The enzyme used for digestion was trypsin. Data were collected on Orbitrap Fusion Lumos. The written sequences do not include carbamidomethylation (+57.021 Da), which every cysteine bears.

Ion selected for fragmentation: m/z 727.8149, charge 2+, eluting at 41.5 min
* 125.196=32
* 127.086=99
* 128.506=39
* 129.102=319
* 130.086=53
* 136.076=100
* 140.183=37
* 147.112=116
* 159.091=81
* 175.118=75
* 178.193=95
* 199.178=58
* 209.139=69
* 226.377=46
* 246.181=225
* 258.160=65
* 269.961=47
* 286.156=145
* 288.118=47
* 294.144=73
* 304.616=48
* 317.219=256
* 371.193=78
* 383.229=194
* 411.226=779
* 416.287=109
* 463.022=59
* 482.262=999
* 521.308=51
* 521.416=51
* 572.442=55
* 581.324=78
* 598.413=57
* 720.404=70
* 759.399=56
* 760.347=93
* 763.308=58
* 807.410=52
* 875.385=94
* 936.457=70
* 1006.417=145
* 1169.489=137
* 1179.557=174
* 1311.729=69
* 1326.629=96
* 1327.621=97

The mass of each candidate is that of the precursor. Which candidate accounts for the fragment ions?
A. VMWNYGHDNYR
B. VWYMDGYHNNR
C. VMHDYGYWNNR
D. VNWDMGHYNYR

Which one? B, VWYMDGYHNNR. Matched ions (b and y): 1 for A, 6 for B, 1 for C and 1 for D.

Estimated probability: 99%
Peak identities:
286.156  b2
1006.417  y8
1169.489  y9
136.076  imm. Y
875.385  y7
760.347  y6
159.091  imm. W
175.118  y1
258.160  a2